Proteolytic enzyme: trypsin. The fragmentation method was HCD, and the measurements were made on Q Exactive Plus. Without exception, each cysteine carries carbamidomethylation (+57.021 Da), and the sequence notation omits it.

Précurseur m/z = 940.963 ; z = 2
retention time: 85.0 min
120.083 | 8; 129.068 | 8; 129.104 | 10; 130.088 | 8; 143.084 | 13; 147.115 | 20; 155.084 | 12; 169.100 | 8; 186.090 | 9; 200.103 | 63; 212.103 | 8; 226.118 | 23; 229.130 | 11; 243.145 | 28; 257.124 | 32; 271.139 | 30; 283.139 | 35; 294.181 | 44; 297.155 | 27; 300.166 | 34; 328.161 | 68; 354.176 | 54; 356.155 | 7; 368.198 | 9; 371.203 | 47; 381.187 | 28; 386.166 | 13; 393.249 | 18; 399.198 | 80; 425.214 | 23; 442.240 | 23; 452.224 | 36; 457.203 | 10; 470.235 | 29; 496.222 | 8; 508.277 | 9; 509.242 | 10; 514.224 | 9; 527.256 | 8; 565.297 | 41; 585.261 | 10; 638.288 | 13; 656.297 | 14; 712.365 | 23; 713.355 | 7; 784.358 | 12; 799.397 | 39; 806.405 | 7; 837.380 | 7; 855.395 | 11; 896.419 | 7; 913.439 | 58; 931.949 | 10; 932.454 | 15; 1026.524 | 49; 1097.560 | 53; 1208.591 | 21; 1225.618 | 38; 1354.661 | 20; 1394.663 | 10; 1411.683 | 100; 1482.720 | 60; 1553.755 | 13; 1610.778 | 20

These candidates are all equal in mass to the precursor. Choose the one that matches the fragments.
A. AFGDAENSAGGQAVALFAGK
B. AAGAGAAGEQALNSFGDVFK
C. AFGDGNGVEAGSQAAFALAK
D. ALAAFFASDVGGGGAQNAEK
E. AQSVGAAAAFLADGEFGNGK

(B)

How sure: 99%
Assigned peaks:
mz,ion
120.083,imm. F
130.088,y1-NH3
143.084,b2
147.115,y1
200.103,b3
243.145,a4
257.124,int. AGAG
271.139,b4
294.181,y2
300.166,a5
328.161,b5
371.203,a6
381.187,b6-H2O
386.166,int. AGEQ
393.249,y3
399.198,b6
442.240,a7
452.224,b7-H2O
470.235,b7
508.277,y4
509.242,b8-H2O
527.256,b8
565.297,y5
638.288,b9-H2O
656.297,b9
712.365,y6
784.358,b10
799.397,y7
837.380,b11-H2O
855.395,b11
896.419,y8-NH3
913.439,y8
931.949,p-H2O++
932.454,p-NH3++
1026.524,y9
1097.560,y10
1208.591,y11-NH3
1225.618,y11
1354.661,y12
1394.663,y13-NH3
1411.683,y13
1482.720,y14
1553.755,y15
1610.778,y16